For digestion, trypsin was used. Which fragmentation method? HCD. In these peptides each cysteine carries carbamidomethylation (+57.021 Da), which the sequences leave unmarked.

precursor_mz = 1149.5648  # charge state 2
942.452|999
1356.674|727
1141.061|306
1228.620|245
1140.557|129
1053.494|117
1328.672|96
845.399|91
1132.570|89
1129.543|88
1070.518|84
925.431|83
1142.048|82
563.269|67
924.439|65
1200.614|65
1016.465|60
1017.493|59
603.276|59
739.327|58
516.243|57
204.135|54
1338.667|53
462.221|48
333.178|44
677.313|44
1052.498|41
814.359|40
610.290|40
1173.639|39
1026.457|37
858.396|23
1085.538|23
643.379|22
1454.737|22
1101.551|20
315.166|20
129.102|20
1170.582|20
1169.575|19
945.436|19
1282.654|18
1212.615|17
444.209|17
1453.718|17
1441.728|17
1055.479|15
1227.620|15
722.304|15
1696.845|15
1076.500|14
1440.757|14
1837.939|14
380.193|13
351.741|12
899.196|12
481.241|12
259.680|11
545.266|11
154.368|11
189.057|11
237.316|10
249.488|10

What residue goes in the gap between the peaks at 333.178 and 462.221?
Gap of 129.043 observed, consistent with residue mass 129.043 for glutamate (E).

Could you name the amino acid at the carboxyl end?
Lysine [K].

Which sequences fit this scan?
ERTESPSASALVQPPANTEEGK - 99%

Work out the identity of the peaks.
129.102 → y1-H2O+
204.135 → y2+
315.166 → y3-H2O+
333.178 → y3+
380.193 → int PPAN
444.209 → y4-H2O+
462.221 → y4+
481.241 → int PPANT
516.243 → b4+
545.266 → y5-H2O+
563.269 → y5+
603.276 → b5+
677.313 → y6+
845.399 → y8+
858.396 → b8+
924.439 → y9-H2O+
925.431 → y9-NH3+
942.452 → y9+
945.436 → b9+
1016.465 → b10+
1052.498 → y10-H2O+
1053.494 → y10-NH3+
1070.518 → y10+
1076.500 → b21++
1101.551 → a11+
1129.543 → b11+
1140.557 → precursor-H2O++
1141.061 → precursor-NH3++
1169.575 → y11+
1170.582 → y11+ iso1
1228.620 → b12+
1282.654 → y12+
1338.667 → b13-H2O+
1356.674 → b13+
1440.757 → y14+
1453.718 → b14+

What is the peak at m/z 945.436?
The peak at m/z 945.436 is assigned to b9+, which represents the first 9 residues (ERTESPSAS), charge 1+.